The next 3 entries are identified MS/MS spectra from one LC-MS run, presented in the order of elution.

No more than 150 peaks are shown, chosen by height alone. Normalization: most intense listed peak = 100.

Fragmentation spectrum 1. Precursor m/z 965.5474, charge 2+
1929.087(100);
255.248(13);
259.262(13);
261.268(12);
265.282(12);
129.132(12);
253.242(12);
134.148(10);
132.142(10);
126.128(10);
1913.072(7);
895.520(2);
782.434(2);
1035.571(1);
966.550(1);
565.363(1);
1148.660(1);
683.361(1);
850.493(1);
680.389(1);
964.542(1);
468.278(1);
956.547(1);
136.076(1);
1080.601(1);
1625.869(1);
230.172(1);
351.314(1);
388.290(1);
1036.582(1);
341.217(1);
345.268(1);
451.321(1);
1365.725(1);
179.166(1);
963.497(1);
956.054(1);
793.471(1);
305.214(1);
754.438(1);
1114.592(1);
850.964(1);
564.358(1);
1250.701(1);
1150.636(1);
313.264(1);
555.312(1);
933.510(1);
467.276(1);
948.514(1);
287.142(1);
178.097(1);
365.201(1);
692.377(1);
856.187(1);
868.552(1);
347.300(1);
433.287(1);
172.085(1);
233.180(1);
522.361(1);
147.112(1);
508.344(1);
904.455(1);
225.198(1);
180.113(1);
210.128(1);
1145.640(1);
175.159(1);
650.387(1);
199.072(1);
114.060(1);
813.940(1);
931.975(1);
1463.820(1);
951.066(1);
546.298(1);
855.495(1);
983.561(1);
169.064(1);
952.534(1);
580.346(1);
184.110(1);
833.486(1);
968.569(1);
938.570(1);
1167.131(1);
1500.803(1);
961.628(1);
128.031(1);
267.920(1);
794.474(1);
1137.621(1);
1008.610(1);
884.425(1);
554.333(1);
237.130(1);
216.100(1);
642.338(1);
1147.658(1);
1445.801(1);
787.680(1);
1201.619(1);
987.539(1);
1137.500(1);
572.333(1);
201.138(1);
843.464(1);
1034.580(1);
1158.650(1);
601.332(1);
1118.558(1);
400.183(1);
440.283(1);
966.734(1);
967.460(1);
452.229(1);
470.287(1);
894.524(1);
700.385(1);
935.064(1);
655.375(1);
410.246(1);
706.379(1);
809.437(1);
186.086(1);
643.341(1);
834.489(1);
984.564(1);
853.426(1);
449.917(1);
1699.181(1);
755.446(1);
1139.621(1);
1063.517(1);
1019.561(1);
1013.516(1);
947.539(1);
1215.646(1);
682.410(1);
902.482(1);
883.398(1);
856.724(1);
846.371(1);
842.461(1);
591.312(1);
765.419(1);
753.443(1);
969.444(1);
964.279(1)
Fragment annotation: y1 +K[TMTpro] (451.321), y2 +N (565.363), y3 +D (680.389), y4 +L (793.471), y5 +G (850.493), y7 +AN (1035.571), y8 +L (1148.660), b1 +[TMTpro]-Y (468.278), b2 +S (555.312), b3 +Q (683.361), b4 +V (782.434), b5 +L (895.520), b7 +AN (1080.601), b8 +G (1137.621), b9 +L (1250.701), b10 +D (1365.725), y11-NH3 (1445.801), a1 (440.283), a3 (655.375), a4 (754.438), p-H2O 2+ (956.547), imm(Y) (136.076), tag ion (305.214), reporter ion (126.128), reporter ion (129.132), reporter ion (132.142), reporter ion (134.148), a4 iso1 (755.446), y4 iso1 (794.474), y7 iso1 (1036.582)
Assignment: [TMTpro]-YSQVLANGLDNK[TMTpro] (good)
Calculated monoisotopic mass: 1929.0817 Da; Mass error: -0.7 ppm; Order not shown by the fragments: A6-N7

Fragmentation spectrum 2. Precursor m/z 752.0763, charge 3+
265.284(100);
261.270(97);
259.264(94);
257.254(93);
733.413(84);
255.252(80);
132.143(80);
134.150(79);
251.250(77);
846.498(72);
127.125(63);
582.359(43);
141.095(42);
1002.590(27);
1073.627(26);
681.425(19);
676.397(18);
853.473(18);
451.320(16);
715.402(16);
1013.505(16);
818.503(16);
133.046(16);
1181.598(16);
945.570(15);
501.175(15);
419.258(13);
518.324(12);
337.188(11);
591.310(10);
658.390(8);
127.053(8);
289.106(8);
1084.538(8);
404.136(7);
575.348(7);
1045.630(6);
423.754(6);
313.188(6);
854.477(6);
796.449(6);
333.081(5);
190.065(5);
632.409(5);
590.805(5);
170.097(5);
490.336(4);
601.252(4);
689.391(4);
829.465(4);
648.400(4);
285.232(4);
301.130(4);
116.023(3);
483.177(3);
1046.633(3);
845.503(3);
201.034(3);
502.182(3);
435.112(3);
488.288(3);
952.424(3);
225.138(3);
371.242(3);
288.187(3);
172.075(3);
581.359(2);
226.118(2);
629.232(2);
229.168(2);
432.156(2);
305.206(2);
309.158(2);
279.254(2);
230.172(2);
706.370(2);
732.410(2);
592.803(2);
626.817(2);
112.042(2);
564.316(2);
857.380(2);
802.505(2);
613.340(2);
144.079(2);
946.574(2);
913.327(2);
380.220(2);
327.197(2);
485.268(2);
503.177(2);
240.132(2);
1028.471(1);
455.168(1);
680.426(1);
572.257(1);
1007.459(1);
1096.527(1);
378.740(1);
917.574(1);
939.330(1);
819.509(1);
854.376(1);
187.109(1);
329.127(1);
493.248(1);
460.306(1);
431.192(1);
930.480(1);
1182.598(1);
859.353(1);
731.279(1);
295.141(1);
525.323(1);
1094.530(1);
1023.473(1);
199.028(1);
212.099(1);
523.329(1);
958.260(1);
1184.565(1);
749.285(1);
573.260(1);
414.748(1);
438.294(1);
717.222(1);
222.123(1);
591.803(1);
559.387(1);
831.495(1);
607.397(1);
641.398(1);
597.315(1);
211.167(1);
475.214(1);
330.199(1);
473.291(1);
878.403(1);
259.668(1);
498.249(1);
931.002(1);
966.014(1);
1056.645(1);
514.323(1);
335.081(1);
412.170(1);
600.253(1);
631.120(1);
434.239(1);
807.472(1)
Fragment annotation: y1 +K[TMTpro] (451.320), y2 +M (582.359), y3 +V (681.425), y4 +D (796.449), y5 +G (853.473), y6 +C[Carbamidomethyl] (1013.505), y7 +A (1084.538), y8 +P (1181.598), y8 2+ (591.310), y9 2+ +A (626.817), b1 +[TMTpro]-N (419.258), b2 +V (518.324), b3 +G (575.348), b4 +T (676.397), b5 +G (733.413), b6 +L (846.498), b7 +V (945.570), b8 +G (1002.590), b9 +A (1073.627), y6-H2O 2+ (498.249), b4-H2O (658.390), b5-H2O (715.402), b6-NH3 (829.465), a2 (490.336), a4 (648.400), a6 (818.503), a7 (917.574), a9 (1045.630), internal GAP (226.118), internal APA (240.132), internal PAC[Carbamidomethyl] (329.127), internal C[Carbamidomethyl]GDV (432.156), internal PAC[Carbamidomethyl]GD (501.175), reporter ion (127.125), reporter ion (132.143), reporter ion (134.150), internal PAC[Carbamidomethyl]GD iso1 (502.182), a6 iso1 (819.509), y5 iso1 (854.477), b7 iso1 (946.574), a9 iso1 (1046.633), y8 iso1 (1182.598)
Assignment: [TMTpro]-NVGTGLVGAPAC[Carbamidomethyl]GDVMK[TMTpro] (firm)
Calculated monoisotopic mass: 2253.2107 Da; Mass error: -1.6 ppm; Order not shown by the fragments: none

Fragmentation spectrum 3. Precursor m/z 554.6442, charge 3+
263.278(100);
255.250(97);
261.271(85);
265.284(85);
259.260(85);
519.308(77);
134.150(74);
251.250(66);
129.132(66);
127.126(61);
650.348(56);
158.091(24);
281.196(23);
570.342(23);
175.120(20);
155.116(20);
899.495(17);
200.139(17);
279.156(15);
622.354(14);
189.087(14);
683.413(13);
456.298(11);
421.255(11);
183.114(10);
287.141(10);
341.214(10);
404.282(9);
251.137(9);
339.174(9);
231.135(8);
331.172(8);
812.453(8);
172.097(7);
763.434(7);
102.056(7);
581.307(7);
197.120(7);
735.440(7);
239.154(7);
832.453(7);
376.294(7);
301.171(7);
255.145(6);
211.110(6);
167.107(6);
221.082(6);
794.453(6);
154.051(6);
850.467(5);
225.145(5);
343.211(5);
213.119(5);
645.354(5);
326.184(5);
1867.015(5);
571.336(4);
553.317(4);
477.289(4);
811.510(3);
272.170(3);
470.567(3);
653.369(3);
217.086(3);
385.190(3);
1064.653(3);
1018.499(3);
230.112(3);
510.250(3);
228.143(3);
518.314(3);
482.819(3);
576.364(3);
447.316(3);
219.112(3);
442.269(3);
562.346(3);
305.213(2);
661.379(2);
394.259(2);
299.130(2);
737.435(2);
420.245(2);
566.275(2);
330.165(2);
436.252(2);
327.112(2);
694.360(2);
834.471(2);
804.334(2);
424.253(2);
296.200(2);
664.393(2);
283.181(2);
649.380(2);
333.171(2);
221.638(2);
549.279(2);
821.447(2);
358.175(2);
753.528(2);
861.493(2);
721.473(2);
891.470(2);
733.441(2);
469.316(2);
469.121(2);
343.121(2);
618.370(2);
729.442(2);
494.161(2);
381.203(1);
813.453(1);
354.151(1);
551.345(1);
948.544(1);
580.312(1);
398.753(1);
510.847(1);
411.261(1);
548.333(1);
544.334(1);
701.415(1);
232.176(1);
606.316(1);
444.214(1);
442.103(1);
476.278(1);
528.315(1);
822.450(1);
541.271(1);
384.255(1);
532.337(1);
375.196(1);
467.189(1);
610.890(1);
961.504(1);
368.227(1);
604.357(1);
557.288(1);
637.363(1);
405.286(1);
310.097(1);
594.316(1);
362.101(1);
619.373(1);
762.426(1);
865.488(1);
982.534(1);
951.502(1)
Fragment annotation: y1 +R (175.120), y2 +P (272.170), y3 +A (343.211), y4 +I (456.298), y5 +N (570.342), y6 +I (683.413), y7 +E (812.453), y8 +S (899.495), b1 +[TMTpro]-V (404.282), b2 +D (519.308), b3 +M (650.348), b4 +L (763.434), b5 +S (850.467), y1-NH3 (158.091), y2-NH3 (255.145), y3-NH3 (326.184), y7-H2O (794.453), b5-H2O (832.453), b6-H2O (961.504), a1 (376.294), a3 (622.354), a4 (735.440), internal LSE (330.165), imm(E) (102.056), tag ion (305.213), reporter ion (127.126), reporter ion (129.132), reporter ion (134.150), b1 iso1 (405.286), y7 iso1 (813.453)
Assignment: [TMTpro]-VDMLSEINIAPR (firm)
Calculated monoisotopic mass: 1660.9143 Da; Mass error: -2.1 ppm; Order not shown by the fragments: none

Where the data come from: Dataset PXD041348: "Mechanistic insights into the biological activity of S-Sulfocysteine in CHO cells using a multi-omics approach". organism=Cricetulus griseus. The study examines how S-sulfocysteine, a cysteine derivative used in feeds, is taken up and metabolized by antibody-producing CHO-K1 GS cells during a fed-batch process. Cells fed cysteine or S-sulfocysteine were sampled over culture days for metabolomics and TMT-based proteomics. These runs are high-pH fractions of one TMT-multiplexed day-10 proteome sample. Sample conditions: run type: fraction series; strain: CHO-K1 GS; material: cells; extract: tryptic peptides, high pH reversed-phase fraction; fraction: fraction 3. Proteins were digested with trypsin. Recorded on timsTOF Pro.